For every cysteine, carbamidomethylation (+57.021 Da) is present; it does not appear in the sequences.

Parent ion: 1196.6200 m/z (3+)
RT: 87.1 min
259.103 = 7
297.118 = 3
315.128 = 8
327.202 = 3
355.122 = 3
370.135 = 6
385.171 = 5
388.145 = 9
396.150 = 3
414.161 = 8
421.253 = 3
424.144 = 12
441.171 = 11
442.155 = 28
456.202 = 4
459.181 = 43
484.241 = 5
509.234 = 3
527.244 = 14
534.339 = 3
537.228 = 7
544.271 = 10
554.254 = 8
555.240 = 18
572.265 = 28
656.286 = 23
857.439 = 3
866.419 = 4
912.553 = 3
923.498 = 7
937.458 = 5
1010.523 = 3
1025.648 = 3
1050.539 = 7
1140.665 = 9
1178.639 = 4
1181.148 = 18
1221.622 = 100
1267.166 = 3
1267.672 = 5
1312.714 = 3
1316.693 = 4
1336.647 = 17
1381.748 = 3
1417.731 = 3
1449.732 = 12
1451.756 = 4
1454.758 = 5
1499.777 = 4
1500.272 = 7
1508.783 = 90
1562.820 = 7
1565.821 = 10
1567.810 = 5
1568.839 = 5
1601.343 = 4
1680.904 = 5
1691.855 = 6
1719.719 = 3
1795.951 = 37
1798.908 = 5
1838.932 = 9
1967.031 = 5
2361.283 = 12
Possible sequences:
1. SGNEAIPSAEVGDPLALKFEILDPNSPYEIFVR 0.99
PTMs: none
Formula: C163H251N39O52
Monoisotopic mass: 3586.8195 Da
Precursor error: +5.2 ppm
Explained intensity: 73%
Bonds covered: 18 of 32
What each peak is: 259.10 -> b3; 297.12 -> int(NEA-H2O); 315.13 -> int(NEA); 370.14 -> b4-H2O; 385.17 -> int(PSAE); 388.15 -> b4; 414.16 -> int(DPNS); 421.25 -> y3; 441.17 -> b5-H2O; 442.16 -> b5-NH3; 459.18 -> b5; 484.24 -> int(PSAEV); 534.34 -> y4; 544.27 -> a6; 554.25 -> b6-H2O; 555.24 -> b6-NH3; 572.27 -> b6; 923.50 -> y7; 1010.52 -> y8; 1181.15 -> y20²⁺; 1221.62 -> y10; 1267.17 -> y22²⁺; 1267.67 -> y22²⁺ 13C; 1316.69 -> y23²⁺; 1336.65 -> y11; 1449.73 -> y12; 1451.76 -> y26-NH3²⁺; 1499.78 -> y27-H2O²⁺; 1500.27 -> y27-NH3²⁺; 1508.78 -> y27²⁺; 1562.82 -> y13; 1691.86 -> y14; 1838.93 -> y15; 1967.03 -> y16; 2361.28 -> y20

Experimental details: The biological material was derived from Nasonia vitripennis. Proteins were subjected to digestion with trypsin. Instrument used: Q Exactive HF.